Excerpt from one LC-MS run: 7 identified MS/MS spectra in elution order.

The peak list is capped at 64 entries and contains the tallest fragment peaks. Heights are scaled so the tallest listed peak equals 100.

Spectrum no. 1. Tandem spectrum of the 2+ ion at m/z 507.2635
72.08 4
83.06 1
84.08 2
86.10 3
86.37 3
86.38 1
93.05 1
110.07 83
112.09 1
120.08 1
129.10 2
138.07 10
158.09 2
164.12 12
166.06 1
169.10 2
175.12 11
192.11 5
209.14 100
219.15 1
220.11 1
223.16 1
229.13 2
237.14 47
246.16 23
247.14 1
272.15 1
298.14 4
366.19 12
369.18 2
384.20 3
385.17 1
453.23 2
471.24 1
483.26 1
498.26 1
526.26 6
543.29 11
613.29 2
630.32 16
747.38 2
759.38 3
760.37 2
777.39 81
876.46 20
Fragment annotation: 175.12 = y1 | 246.16 = y2 | 543.29 = y5 | 272.15 = y5^2 | 630.32 = y6 | 777.39 = y7 | 876.46 = y8 | 237.14 = b2 | 384.20 = b3 | 471.24 = b4 | 158.09 = y1-NH3 | 229.13 = y2-NH3 | 526.26 = y5-NH3 | 613.29 = y6-NH3 | 759.38 = y7-H2O | 760.37 = y7-NH3 | 366.19 = b3-H2O | 453.23 = b4-H2O | 209.14 = a2 | 498.26 = precursor-H2O^2 | 169.10 = internal PA | 219.15 = internal VF-CO | 247.14 = internal VF | 298.14 = internal PAE | 369.18 = internal PAEA | 385.17 = internal SPAE | 72.08 = immonium V | 110.07 = immonium H | 112.09 = immonium R-NH3 | 120.08 = immonium F
Best hit: HVFSPAEAR
Confidence: confident
Modifications: none; Molecular formula: C45H68N14O13; Calculated mass: 1012.5090 Da; Mass error: +3.4 ppm

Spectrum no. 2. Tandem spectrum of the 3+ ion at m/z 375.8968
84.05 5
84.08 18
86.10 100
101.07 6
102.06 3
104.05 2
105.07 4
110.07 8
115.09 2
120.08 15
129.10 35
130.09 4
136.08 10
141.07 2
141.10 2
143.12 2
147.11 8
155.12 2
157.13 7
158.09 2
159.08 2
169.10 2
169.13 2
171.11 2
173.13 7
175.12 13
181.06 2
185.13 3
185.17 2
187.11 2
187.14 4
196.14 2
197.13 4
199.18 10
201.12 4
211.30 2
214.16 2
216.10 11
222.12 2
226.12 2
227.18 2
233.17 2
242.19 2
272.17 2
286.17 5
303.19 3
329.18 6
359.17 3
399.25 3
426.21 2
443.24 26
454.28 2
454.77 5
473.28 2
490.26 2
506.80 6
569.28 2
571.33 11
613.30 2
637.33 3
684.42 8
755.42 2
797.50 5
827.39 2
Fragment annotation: 175.12 = y1 | 443.24 = y4 | 222.12 = y4^2 | 571.33 = y5 | 286.17 = y5^2 | 684.42 = y6 | 797.50 = y7 | 399.25 = y7^2 | 506.80 = y9^2 | 201.12 = b2 | 329.18 = b3 | 158.09 = y1-NH3 | 426.21 = y4-NH3 | 454.77 = y8-NH3^2 | 173.13 = a2 | 199.18 = internal LI-CO | 216.10 = internal SQ | 227.18 = internal LI | 242.19 = internal IK | 84.05 = immonium Q-NH3 | 84.08 = immonium K-NH3 | 86.10 = immonium L/I | 101.07 = immonium Q
Best hit: LSQLIKPNGR
Confidence: confident
Modifications: none; Molecular formula: C49H88N16O14; Calculated mass: 1124.6666 Da; Mass error: +1.8 ppm

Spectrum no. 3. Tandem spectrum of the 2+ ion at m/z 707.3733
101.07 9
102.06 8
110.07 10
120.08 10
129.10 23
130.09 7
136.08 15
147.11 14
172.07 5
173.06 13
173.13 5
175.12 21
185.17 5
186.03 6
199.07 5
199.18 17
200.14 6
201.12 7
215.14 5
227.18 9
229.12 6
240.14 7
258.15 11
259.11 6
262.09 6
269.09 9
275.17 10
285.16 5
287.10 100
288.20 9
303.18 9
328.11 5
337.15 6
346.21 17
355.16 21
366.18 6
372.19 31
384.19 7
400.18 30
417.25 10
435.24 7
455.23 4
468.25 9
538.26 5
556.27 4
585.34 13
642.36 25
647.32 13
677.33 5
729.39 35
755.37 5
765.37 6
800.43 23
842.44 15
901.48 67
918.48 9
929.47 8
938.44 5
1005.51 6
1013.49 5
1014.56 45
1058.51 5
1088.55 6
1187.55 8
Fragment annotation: 147.11 = y1 | 275.17 = y2 | 346.21 = y3 | 417.25 = y4 | 585.34 = y6 | 642.36 = y7 | 729.39 = y8 | 800.43 = y9 | 901.48 = y10 | 1014.56 = y11 | 173.06 = b2 | 287.10 = b3 | 400.18 = b4 | 129.10 = y1-H2O | 130.09 = y1-NH3 | 258.15 = y2-NH3 | 269.09 = b3-H2O | 259.11 = a3 | 372.19 = a4 | 172.07 = internal GN | 199.18 = internal II-CO | 215.14 = internal IT | 227.18 = internal II | 240.14 = internal PAA | 285.16 = internal GNI | 101.07 = immonium Q
Best hit: DGNIITASGPAAAQK
Confidence: confident
Modifications: none; Molecular formula: C59H100N18O22; Calculated mass: 1412.7260 Da; Mass error: +4.3 ppm

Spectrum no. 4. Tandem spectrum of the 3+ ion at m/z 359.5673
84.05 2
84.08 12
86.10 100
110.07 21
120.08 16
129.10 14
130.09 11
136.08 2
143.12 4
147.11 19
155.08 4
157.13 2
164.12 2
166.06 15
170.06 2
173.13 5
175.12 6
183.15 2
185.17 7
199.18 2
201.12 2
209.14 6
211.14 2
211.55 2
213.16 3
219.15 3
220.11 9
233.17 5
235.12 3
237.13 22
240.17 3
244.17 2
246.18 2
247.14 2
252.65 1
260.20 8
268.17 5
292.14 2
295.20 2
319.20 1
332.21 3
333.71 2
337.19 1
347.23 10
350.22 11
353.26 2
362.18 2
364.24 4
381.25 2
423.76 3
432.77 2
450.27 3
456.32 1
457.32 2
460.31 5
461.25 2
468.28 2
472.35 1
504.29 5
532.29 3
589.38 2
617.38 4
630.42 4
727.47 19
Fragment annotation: 147.11 = y1 | 260.20 = y2 | 347.23 = y3 | 460.31 = y4 | 630.42 = y6 | 727.47 = y7 | 364.24 = y7^2 | 432.77 = y8^2 | 213.16 = b2 | 350.22 = b3 | 504.29 = b5 | 252.65 = b5^2 | 617.38 = b6 | 129.10 = y1-H2O | 130.09 = y1-NH3 | 423.76 = y8-H2O^2 | 332.21 = b3-H2O | 185.17 = a2 | 589.38 = a6 | 155.08 = internal PG | 173.13 = internal LS-CO | 201.12 = internal LS | 209.14 = internal VH-CO | 235.12 = internal HP | 237.13 = internal VH | 268.17 = internal PGI | 292.14 = internal HPG | 381.25 = internal PGIL | 468.28 = internal PGILS | 84.08 = immonium K-NH3 | 86.10 = immonium L/I | 110.07 = immonium H
Best hit: LVHPGILSLK
Confidence: confident
Modifications: none; Molecular formula: C51H89N13O12; Calculated mass: 1075.6754 Da; Mass error: +4.4 ppm

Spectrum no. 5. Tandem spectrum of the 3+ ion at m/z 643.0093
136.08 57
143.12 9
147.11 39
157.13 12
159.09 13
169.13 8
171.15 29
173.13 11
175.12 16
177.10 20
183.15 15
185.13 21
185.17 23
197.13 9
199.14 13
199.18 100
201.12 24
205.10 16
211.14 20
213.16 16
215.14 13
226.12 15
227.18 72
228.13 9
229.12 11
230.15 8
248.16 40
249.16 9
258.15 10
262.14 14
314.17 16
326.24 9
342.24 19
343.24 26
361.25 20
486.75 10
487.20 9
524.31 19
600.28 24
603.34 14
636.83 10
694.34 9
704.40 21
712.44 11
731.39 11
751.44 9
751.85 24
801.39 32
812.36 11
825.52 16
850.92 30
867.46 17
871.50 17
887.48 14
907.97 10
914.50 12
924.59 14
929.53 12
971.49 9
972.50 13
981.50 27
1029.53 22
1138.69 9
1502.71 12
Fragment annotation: 147.11 = y1 | 248.16 = y2 | 361.25 = y3 | 524.31 = y4 | 751.44 = y6 | 914.50 = y7 | 1029.53 = y8 | 636.83 = y10^2 | 694.34 = y11^2 | 1502.71 = y12 | 751.85 = y12^2 | 801.39 = y13^2 | 850.92 = y14^2 | 227.18 = b2 | 326.24 = b3 | 230.15 = y2-H2O | 199.18 = a2 | 171.15 = internal VV-CO | 185.17 = internal LV-CO | 197.13 = internal LT-H2O | 199.14 = internal VV | 213.16 = internal LV | 215.14 = internal LT | 228.13 = internal NL | 314.17 = internal VVD | 136.08 = immonium Y
Best hit: ILVVDDDKDYNLYLTK
Confidence: confident
Modifications: none; Molecular formula: C88H139N19O29; Calculated mass: 1925.9986 Da; Mass error: +3.9 ppm

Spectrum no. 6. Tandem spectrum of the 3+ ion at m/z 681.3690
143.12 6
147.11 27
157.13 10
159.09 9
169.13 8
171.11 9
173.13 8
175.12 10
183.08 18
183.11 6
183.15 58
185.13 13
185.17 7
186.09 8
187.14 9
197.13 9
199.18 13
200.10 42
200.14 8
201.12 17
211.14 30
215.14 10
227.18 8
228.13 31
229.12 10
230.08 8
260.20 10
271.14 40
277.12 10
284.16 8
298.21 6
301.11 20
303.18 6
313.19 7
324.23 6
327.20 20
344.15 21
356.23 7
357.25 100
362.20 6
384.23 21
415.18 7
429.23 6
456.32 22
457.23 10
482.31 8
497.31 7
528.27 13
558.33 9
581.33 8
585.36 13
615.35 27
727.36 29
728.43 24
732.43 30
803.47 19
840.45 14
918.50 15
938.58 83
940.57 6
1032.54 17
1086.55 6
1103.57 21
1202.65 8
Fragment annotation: 147.11 = y1 | 260.20 = y2 | 357.25 = y3 | 456.32 = y4 | 585.36 = y5 | 732.43 = y6 | 803.47 = y7 | 918.50 = y8 | 1032.54 = y9 | 1103.57 = y10 | 1202.65 = y11 | 200.10 = b2 | 271.14 = b3 | 384.23 = b4 | 497.31 = b5 | 727.36 = b7 | 840.45 = b8 | 1086.55 = y10-NH3 | 183.08 = b2-NH3 | 356.23 = a4 | 143.12 = internal VA-CO | 157.13 = internal AI-CO | 169.13 = internal VP-CO | 171.11 = internal VA | 183.15 = internal PI-CO | 185.13 = internal AI | 186.09 = internal AN | 197.13 = internal VP | 199.18 = internal IL-CO | 201.12 = internal LD-CO | 211.14 = internal PI | 227.18 = internal IL | 229.12 = internal LD | 230.08 = internal ND | 277.12 = internal FE | 298.21 = internal AIL | 301.11 = internal AND | 313.19 = internal QAI | 344.15 = internal LDD | 457.23 = internal ILDD
Best hit: AQAILDDIVANDAFEVPIK
Confidence: confident
Modifications: none; Molecular formula: C92H148N22O30; Calculated mass: 2041.0732 Da; Mass error: +5.9 ppm

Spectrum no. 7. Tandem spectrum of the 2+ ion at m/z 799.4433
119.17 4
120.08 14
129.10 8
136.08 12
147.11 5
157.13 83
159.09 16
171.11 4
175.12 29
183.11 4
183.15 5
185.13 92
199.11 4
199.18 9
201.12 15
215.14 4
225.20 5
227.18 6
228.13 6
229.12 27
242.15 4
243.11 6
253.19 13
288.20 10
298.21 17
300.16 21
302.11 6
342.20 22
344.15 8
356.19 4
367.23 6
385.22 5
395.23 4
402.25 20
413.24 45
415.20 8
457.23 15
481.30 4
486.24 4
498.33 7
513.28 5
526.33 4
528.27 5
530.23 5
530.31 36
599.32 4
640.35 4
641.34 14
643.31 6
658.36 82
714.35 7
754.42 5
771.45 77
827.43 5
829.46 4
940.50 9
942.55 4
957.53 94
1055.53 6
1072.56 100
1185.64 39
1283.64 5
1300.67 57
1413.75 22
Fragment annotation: 175.12 = y1 | 288.20 = y2 | 402.25 = y3 | 530.31 = y4 | 658.36 = y5 | 771.45 = y6 | 957.53 = y7 | 1072.56 = y8 | 1185.64 = y9 | 1300.67 = y10 | 1413.75 = y11 | 185.13 = b2 | 298.21 = b3 | 413.24 = b4 | 526.33 = b5 | 827.43 = b7 | 385.22 = y3-NH3 | 513.28 = y4-NH3 | 754.42 = y6-NH3 | 1055.53 = y8-NH3 | 528.27 = y8-NH3^2 | 1283.64 = y10-NH3 | 395.23 = b4-H2O | 157.13 = a2 | 498.33 = a5 | 199.18 = internal LL-CO | 201.12 = internal LD-CO | 227.18 = internal LL | 228.13 = internal NI | 229.12 = internal LD | 242.15 = internal LQ | 243.11 = internal QN | 302.11 = internal DW | 342.20 = internal LLD | 344.15 = internal DLD | 356.19 = internal QNI | 415.20 = internal LDW | 457.23 = internal LDLD | 159.09 = immonium W
Best hit: ALLDLDWLQQNIR
Confidence: confident
Modifications: none; Molecular formula: C72H116N20O21; Calculated mass: 1596.8624 Da; Mass error: +6.0 ppm

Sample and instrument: Sample details: material: groundwater filter biomass (0.2 µm); setting: karstic carbonate rock aquifer groundwater; extract: phenol-chloroform protein extract, in-gel tryptic digest. Enzymatic digestion was performed using trypsin. Fragmentation: HCD; instrument: Q Exactive HF.